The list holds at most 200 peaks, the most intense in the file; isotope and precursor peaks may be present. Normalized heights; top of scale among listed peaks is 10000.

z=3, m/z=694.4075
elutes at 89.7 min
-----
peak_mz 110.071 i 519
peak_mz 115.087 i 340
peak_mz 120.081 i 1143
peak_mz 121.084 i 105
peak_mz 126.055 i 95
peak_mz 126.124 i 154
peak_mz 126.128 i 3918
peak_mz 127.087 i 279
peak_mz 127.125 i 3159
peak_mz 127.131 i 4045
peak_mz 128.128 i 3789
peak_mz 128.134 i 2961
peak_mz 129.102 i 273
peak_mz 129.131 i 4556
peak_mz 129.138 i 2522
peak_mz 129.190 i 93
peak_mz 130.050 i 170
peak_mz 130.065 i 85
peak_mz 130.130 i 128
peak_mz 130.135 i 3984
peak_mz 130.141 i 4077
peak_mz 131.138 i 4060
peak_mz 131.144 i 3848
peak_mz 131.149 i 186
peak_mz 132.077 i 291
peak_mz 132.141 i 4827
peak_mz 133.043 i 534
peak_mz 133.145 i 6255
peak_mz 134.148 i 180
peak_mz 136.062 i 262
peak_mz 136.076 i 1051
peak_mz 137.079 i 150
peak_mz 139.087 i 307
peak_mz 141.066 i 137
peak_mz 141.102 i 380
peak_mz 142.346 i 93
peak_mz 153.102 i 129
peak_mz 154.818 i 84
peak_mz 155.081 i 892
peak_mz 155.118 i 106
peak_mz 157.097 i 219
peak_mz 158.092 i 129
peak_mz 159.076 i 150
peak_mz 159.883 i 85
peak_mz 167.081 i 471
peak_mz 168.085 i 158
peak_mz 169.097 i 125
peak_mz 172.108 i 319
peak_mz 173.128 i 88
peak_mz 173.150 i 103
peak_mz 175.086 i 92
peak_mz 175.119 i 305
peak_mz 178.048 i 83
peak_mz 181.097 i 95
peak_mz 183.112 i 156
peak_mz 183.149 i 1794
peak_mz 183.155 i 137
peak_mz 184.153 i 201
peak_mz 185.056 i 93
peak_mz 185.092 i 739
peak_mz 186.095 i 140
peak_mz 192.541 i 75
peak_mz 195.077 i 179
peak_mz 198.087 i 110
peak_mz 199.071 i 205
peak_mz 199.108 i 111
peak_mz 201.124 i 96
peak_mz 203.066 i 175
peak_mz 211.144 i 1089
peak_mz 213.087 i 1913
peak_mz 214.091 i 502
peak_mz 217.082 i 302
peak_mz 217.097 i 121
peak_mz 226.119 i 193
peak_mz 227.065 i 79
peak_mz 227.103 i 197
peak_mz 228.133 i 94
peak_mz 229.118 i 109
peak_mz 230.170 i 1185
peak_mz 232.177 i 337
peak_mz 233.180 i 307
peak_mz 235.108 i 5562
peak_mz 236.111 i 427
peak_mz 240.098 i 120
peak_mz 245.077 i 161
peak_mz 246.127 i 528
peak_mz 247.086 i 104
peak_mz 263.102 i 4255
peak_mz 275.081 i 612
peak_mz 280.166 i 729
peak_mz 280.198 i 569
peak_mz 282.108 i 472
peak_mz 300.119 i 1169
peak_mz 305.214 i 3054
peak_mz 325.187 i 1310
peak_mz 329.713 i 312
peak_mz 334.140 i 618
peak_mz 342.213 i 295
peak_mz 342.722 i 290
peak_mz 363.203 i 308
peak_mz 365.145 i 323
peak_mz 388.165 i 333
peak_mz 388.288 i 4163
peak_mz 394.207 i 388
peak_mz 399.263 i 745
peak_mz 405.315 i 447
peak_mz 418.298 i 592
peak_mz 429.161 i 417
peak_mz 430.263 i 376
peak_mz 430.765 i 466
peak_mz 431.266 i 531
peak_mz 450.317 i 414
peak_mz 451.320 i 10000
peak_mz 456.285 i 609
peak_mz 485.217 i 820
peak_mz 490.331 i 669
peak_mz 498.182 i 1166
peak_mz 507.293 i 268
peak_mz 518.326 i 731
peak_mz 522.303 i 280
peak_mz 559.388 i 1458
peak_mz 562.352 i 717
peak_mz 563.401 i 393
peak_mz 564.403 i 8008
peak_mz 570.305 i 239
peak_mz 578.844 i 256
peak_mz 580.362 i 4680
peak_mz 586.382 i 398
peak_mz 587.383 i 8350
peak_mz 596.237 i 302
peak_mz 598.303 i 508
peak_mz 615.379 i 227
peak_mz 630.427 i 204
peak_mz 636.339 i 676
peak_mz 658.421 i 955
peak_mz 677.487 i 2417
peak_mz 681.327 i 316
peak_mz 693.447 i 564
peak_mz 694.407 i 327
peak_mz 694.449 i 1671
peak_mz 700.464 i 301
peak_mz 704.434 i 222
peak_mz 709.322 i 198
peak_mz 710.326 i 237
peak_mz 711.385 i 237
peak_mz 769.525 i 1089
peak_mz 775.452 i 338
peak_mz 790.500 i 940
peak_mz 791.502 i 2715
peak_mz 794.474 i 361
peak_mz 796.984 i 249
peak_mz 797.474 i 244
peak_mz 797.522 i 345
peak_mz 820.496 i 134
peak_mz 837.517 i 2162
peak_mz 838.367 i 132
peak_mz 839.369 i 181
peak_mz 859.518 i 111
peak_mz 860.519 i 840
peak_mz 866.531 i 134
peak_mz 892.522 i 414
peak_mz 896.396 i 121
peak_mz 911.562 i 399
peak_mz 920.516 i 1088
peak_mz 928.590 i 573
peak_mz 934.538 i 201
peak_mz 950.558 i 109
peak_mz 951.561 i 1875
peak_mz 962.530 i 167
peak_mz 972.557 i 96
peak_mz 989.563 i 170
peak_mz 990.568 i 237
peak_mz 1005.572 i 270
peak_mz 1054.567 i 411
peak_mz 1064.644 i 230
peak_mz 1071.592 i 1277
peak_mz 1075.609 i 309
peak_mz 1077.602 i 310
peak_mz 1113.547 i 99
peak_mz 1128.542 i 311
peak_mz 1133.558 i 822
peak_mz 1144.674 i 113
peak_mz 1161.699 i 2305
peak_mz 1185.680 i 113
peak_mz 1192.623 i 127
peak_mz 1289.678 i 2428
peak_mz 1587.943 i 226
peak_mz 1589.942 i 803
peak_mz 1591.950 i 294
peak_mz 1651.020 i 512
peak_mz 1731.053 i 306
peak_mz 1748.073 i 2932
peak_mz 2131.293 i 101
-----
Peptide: DFAPGK(+304.21)PLNC(+57.02)IIK(+304.21) (0.99)
Calculated monoisotopic mass: 2080.2000 Da | Explained intensity: 63% | Bond coverage: 10 of 12 | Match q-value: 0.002 | Source protein: Aconitate hydratase, mitochondrial (Aco2, Q9ER34) | Location: 731-743 | Measured neutral mass: 2080.201 Da
Ions assigned:
imm F: 120.081
imm F 13C: 121.084
tag reporter: 126.124
tag reporter: 126.128
tag reporter: 127.125
tag reporter: 127.131
tag reporter: 128.128
tag reporter: 128.134
tag reporter: 129.131
tag reporter: 129.138
tag reporter: 130.130
tag reporter: 130.135
tag reporter: 130.141
tag reporter: 131.138
tag reporter: 131.144
tag reporter: 131.149
tag reporter: 132.141
imm C(cam): 133.043
tag reporter: 133.145
tag reporter: 134.148
APG internal: 226.119
a2: 235.108
a2 13C: 236.111
b2: 263.102
tag ion: 305.214
PLN internal: 325.187
b3: 334.140
LNC(+57.02) internal: 388.165
y1: 451.320
PLNC(+57.02) internal: 485.217
y2: 564.403
PGK(+304.21) internal: 587.383
PLNC(+57.02)I internal: 598.303
APGK(+304.21) internal: 658.421
y3: 677.487
prec+++: 694.407
GK(+304.21)PL internal: 700.464
PLNC(+57.02)II internal: 711.385
PGK(+304.21)PL internal: 797.522
y4-NH3: 820.496
y4: 837.517
a6: 892.522
PGK(+304.21)PLN internal: 911.562
b6: 920.516
y5-NH3: 934.538
y5: 951.561
y6: 1064.644
y7-NH3: 1144.674
y7: 1161.699
y9: 1651.020
y10-NH3: 1731.053
y10: 1748.073

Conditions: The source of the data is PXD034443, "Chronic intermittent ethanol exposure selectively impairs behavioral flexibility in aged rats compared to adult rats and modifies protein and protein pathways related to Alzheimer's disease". The sample comes from Rattus norvegicus. Recorded for this sample: material: hippocampus; time: young adult (8 weeks old at start); extract: phosphopeptide enrichment; tmt mix: ethanol gavage and water gavage rats; fraction: 3. The peptides result from digestion with trypsin. Spectrometer: Q Exactive HF.